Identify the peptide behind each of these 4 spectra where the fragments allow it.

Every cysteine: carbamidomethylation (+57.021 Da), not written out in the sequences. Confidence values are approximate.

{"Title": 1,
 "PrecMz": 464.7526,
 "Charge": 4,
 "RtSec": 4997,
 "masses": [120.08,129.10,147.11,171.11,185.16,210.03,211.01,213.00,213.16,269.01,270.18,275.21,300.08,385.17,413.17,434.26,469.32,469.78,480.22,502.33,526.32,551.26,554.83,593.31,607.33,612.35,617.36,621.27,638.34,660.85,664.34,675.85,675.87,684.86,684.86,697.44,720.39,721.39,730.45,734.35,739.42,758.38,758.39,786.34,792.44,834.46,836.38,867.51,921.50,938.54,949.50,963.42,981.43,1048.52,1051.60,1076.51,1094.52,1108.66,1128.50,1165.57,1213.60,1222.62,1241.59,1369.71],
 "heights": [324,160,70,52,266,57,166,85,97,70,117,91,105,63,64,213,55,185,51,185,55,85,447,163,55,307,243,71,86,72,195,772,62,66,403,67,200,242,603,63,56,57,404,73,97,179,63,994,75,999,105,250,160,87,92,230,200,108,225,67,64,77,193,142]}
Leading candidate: QIVLTQSPAIMSASPGQK
Chance of being right: 0.35
Next best: none
Ion assignments: [(938.54, "b9"), (867.51, "b8"), (758.39, "y15++"), (129.10, "y1-H2O"), (1051.60, "b10"), (921.50, "b9-NH3"), (147.11, "y1")]

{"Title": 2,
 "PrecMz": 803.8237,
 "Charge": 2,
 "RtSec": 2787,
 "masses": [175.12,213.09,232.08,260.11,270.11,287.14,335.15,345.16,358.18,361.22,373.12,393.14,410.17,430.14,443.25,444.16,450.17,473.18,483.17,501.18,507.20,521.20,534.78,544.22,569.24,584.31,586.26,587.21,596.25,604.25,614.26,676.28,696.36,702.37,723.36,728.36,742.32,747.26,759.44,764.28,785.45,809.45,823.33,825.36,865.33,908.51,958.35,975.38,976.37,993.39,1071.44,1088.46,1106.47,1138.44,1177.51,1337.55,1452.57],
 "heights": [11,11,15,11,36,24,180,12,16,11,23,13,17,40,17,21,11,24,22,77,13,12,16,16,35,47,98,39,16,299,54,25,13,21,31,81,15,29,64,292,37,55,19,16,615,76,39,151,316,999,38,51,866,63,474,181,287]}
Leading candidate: GPDCAIQTCPGDCR
Chance of being right: 0.99
Next best: none
Ion assignments: [(993.39, "y8"), (1106.47, "y9"), (865.33, "y7"), (1177.51, "y10"), (976.37, "y8-NH3"), (604.25, "y5"), (764.28, "y6"), (1452.57, "y12"), (1337.55, "y11"), (335.15, "y2"), (975.38, "y8-H2O"), (501.18, "b5"), (614.26, "b6"), (1088.46, "y9-H2O"), (430.14, "b4"), (270.11, "b3"), (747.26, "y6-NH3"), (473.18, "a5"), (373.12, "int PDC"), (483.17, "b5-H2O"), (444.16, "int PDCA"), (596.25, "b6-H2O"), (825.36, "b8-H2O"), (232.08, "int CA"), (742.32, "b7"), (507.20, "y4"), (345.16, "int CAI"), (213.09, "int PD"), (175.12, "y1")]

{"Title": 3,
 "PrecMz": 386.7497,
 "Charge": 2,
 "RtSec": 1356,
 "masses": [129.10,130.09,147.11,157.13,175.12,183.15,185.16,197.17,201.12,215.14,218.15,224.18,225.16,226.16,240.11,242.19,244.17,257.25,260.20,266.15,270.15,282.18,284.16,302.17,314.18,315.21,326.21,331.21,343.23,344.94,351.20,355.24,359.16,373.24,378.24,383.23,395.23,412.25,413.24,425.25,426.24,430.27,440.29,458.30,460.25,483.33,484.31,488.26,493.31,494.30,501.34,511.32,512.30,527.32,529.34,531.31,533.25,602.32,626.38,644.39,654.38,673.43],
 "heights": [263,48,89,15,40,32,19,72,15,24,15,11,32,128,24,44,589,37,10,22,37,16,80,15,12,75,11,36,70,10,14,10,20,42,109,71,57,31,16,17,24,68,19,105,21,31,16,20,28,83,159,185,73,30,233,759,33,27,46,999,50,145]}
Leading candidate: KLSTVPK
Chance of being right: 0.99
Next best: none
Ion assignments: [(244.17, "y2"), (129.10, "y1-H2O"), (529.34, "b5"), (511.32, "b5-H2O"), (501.34, "a5"), (226.16, "y2-H2O"), (378.24, "p-NH3++"), (147.11, "y1"), (284.16, "int LST-H2O"), (343.23, "y3"), (430.27, "b4"), (130.09, "y1-NH3"), (242.19, "b2"), (225.16, "b2-NH3"), (412.25, "b4-H2O"), (413.24, "b4-NH3"), (302.17, "int LST"), (201.12, "int LS"), (224.18, "b2-H2O"), (326.21, "y3-NH3")]

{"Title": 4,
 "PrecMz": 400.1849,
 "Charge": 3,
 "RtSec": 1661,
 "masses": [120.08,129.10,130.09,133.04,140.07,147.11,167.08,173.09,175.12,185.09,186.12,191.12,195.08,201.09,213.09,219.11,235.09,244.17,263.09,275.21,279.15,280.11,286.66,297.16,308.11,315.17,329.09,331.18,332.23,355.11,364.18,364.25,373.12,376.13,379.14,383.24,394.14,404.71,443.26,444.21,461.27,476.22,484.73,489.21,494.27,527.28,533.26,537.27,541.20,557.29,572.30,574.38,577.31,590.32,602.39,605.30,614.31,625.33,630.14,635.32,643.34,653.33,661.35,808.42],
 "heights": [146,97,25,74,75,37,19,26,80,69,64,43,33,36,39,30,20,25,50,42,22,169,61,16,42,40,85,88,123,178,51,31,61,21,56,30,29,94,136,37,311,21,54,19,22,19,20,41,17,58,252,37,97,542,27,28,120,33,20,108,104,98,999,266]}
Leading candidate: ETCFAEEGKK
Chance of being right: 0.99
Next best: none
Ion assignments: [(661.35, "y6"), (590.32, "y5"), (461.27, "y4"), (808.42, "y7"), (572.30, "y5-H2O"), (280.11, "int CF-CO"), (120.08, "F immonium"), (443.26, "y4-H2O"), (332.23, "y3"), (643.34, "y6-H2O"), (129.10, "y1-H2O"), (404.71, "y7++"), (331.18, "y6++"), (133.04, "C(cam) immonium"), (186.12, "int GK"), (286.66, "y5-H2O++"), (373.12, "b3-H2O"), (379.14, "int CFA"), (484.73, "y8++"), (191.12, "int FA-CO"), (308.11, "int CF"), (275.21, "y2"), (315.17, "int EGK"), (213.09, "b2-H2O"), (444.21, "int EEGK"), (147.11, "y1"), (201.09, "int AE"), (219.11, "int FA"), (173.09, "int AE-CO"), (130.09, "y1-NH3"), (476.22, "y8-NH3++"), (297.16, "int EGK-H2O")]

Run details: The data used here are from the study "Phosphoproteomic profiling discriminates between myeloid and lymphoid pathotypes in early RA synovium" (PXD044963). Taxonomy: Homo sapiens. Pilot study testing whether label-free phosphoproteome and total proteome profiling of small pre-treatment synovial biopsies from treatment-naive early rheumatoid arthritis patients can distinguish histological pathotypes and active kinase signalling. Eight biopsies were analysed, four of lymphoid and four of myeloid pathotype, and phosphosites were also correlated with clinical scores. Proteins were cut into peptides with trypsin. For these measurements the instrument was Q Exactive.